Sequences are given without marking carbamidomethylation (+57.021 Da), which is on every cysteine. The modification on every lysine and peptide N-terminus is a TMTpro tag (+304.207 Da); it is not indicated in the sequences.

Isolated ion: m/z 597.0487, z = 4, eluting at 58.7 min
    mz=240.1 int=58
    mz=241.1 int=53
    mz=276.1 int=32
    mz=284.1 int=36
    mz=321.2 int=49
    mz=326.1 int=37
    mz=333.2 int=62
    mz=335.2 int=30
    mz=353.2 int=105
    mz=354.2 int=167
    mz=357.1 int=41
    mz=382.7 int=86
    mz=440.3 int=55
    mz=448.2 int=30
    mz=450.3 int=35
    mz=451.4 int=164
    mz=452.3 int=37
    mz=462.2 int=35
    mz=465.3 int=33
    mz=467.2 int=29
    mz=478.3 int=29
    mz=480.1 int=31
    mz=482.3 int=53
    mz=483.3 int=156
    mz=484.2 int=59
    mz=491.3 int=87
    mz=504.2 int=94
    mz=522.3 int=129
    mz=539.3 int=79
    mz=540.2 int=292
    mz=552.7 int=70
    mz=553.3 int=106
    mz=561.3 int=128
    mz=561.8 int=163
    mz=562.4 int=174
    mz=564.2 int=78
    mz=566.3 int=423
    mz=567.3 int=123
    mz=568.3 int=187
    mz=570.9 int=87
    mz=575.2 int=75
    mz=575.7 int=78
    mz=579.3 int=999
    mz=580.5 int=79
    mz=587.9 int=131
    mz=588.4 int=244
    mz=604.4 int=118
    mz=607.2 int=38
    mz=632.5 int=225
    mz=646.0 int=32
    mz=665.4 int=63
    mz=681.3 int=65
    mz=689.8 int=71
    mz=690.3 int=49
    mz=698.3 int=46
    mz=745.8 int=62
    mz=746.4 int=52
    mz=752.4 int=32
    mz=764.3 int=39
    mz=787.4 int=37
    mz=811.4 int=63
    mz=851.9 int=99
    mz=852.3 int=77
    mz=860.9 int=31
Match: GEICDQDPAAETEVDK
Chance of being right: 99%
Not ruled out: -
Mods: only the fixed ones
Theoretical neutral mass: 2384.1663 Da
Precursor error: -0.2 ppm
Backbone bonds with an ion: 8 of 15
Observed mass: 2384.166 Da
Residues the ladder does not order: G1-E2, D5-Q6, P8-E13
Fragment matches:
451.4: y1
452.3: y1 13C
491.3: b2
566.3: y2
567.3: y2 13C
604.4: b3
632.5: y9²⁺
665.4: y3
689.8: y10²⁺
764.3: b4
811.4: y12²⁺
851.9: b13-H2O²⁺

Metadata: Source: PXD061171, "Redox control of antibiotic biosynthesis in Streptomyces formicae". The material is from Streptomyces formicae. Sample conditions: material: whole-cell biomass; medium: SFM agar; time: 5 days growth. The protease used was trypsin. Instrument: Orbitrap Eclipse (fragmentation by CID). Fragment m/z values are accurate only to about 0.5.